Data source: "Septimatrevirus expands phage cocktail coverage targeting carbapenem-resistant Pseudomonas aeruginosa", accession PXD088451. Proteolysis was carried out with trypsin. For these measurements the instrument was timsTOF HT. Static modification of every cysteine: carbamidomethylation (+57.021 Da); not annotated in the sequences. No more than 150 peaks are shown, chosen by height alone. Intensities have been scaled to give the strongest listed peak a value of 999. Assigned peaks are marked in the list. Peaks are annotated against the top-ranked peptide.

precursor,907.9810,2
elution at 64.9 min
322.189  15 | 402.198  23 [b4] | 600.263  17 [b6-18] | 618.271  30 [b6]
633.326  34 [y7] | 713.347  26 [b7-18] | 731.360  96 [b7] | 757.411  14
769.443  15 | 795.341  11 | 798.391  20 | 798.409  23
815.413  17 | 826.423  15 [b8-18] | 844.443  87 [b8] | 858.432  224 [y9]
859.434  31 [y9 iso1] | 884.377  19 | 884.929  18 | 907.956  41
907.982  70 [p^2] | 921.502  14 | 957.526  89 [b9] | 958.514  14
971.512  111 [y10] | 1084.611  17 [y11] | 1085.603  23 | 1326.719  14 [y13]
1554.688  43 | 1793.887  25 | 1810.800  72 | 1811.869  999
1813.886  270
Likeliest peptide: STNVSELIIPQPGSSTGK
Match confidence: 85%
Modifications: none
Elemental formula: C77H131N21O29
Error: +2.9 ppm
Share of listed intensity explained: 35%
Bonds covered: 7 of 17
Observed mass: 1813.947 Da